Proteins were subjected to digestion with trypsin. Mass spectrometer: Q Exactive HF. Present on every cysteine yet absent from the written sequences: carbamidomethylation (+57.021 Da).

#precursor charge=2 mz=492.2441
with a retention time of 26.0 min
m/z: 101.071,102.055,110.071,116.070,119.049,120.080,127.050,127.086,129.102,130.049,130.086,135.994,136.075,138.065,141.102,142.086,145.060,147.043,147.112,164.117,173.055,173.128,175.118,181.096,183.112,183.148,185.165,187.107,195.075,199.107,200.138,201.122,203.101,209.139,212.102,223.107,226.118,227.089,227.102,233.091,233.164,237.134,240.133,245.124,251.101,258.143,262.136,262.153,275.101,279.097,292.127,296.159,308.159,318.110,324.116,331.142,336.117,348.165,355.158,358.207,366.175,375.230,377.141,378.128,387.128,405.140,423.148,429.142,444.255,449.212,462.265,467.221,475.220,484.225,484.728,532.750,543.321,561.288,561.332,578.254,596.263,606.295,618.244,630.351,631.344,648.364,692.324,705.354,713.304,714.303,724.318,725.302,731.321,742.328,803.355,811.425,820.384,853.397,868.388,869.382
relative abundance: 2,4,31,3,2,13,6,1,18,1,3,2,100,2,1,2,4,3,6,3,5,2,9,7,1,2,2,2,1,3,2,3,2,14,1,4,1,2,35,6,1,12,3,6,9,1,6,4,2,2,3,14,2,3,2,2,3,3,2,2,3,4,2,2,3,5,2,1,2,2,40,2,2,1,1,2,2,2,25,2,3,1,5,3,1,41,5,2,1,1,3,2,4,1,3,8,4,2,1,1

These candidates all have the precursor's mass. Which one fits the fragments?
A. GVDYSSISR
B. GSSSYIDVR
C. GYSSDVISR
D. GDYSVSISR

D, which is GDYSVSISR. Matched b and y ions by option: 4 for A, 2 for B, 3 for C and 10 for D.

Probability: 99%
Peak assignments: 175.118 y1; 262.153 y2; 375.230 y3; 462.265 y4; 561.332 y5; 648.364 y6; 811.425 y7; 173.055 b2; 336.117 b3; 423.148 b4; 245.124 y2-NH3; 358.207 y3-NH3; 444.255 y4-H2O; 543.321 y5-H2O; 630.351 y6-H2O; 631.344 y6-NH3; 318.110 b3-H2O; 405.140 b4-H2O; 145.060 a2; 173.128 internal SI-CO; 183.112 internal SI-H2O; 187.107 internal SV; 201.122 internal SI; 223.107 internal YS-CO; 233.091 internal YS-H2O; 251.101 internal YS; 279.097 internal DY; 136.075 imm(Y)